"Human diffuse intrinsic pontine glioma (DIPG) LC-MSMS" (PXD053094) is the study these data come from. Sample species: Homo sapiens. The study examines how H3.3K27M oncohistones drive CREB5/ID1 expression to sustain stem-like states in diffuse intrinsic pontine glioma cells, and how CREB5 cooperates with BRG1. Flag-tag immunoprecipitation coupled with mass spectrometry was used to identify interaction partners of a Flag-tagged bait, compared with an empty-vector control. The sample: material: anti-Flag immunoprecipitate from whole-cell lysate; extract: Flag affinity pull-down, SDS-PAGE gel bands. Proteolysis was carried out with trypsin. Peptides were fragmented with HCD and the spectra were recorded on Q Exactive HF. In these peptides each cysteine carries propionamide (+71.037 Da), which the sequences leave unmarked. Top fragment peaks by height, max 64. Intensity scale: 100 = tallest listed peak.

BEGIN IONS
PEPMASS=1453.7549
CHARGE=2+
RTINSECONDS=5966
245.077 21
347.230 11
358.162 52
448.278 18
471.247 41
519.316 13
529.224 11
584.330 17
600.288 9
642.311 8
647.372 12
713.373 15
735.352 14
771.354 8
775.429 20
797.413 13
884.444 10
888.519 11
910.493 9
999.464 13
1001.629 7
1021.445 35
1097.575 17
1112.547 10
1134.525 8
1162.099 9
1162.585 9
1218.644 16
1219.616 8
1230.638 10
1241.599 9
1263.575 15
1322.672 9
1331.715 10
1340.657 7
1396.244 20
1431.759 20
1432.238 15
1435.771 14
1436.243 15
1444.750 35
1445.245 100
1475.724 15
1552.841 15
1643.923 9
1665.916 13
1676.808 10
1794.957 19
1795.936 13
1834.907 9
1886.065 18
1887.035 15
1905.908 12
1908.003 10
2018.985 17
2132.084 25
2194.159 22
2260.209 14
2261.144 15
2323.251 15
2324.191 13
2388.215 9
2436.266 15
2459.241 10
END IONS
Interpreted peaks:
| m/z | ion |
|---|---|
| 347.230 | y3 |
| 448.278 | y4 |
| 519.316 | y5 |
| 647.372 | y6 |
| 775.429 | y7 |
| 888.519 | y8 |
| 1643.923 | y16 |
| 1886.065 | y18 |
| 2194.159 | y21 |
| 1097.575 | y21++ |
| 1162.099 | y22++ |
| 2436.266 | y23 |
| 1218.644 | y23++ |
| 1331.715 | y25++ |
| 1396.244 | y26++ |
| 245.077 | b2 |
| 358.162 | b3 |
| 471.247 | b4 |
| 584.330 | b5 |
| 713.373 | b6 |
| 884.444 | b8 |
| 1021.445 | b9 |
| 1134.525 | b10 |
| 1263.575 | b11 |
| 1475.724 | b13 |
| 1676.808 | b15 |
| 1905.908 | b18 |
| 2018.985 | b19 |
| 2132.084 | b20 |
| 2388.215 | b22 |
| 2459.241 | b23 |
| 1444.750 | p-H2O++ |
| 1445.245 | p-NH3++ |
Peptide: DELILEGNDIELVSNSAALIQQATTVK + a sodium ion in place of a proton (+21.982 Da) (site open) [0.90]
Protein's organism: Homo sapiens
Measured neutral mass: 2905.495 Da